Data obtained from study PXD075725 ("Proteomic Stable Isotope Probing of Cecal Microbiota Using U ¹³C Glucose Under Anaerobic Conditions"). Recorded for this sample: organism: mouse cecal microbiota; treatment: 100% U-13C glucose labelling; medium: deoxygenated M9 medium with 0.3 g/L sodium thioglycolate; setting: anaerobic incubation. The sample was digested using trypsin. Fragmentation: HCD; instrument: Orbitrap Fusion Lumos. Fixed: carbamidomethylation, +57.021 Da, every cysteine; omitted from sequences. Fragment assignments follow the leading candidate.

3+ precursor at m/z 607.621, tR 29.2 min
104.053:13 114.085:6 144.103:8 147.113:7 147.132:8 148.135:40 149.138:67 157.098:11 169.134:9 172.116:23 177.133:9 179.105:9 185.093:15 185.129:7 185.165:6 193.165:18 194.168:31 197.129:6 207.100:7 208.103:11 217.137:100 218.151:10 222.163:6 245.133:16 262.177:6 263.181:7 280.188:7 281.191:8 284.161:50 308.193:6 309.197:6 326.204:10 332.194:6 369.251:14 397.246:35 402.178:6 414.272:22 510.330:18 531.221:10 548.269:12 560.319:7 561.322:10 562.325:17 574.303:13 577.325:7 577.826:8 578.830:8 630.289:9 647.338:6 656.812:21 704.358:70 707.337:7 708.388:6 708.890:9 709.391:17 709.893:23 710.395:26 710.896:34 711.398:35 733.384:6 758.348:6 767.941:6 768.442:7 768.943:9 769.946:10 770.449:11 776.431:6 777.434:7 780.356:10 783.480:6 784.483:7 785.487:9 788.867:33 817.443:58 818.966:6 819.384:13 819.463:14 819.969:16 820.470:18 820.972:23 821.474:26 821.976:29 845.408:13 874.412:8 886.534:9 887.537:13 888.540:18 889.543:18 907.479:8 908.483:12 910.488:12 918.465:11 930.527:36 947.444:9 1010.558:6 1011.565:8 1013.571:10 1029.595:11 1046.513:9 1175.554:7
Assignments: y(1) +K (147.113) | y(2) +A (218.151) | y(4) +PV (414.272) | y(5) +C (574.303) | y(7) +NM (819.384) | y(8) +Q (947.444) | y(9) +V (1046.513) | y(10) +E (1175.554) | y(11) 2+ +H (656.812) | y(12) 2+ +T (707.337) | y(13) 2+ +Y (788.867) | y(14) 2+ +I (845.408) | b(2) +MI (245.133) | b(7) (874.412) | y(4)-NH3 (397.246) | y(13)-NH3 2+ (780.356) | a(2) (217.137) | int YTH (402.178) | int YTHE (531.221) | imm(M) (104.053)
Peptide call: MIYTHEVQNMCPVAK (firm)
Theoretical neutral mass: 1819.8419 Da
Share of listed intensity explained: 23%
Bonds covered: 12 of 14
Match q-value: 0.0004
Precursor neutral mass: 1819.841 Da
Order not shown by the fragments: N9-M10, P12-V13
Likely co-fragmented peptide: SPVILGVSEGAGK, 2+, precursor 607.34. Ions: b(2) (185.093) | b(3) (284.161) | y(4) (332.194) | b(5) (510.330) | y(6) (548.269) | y(7) (647.338) | y(8) (704.358) | y(9) (817.443) | y(10) (930.527) | b(11) (1010.558) | y(11) (1029.595)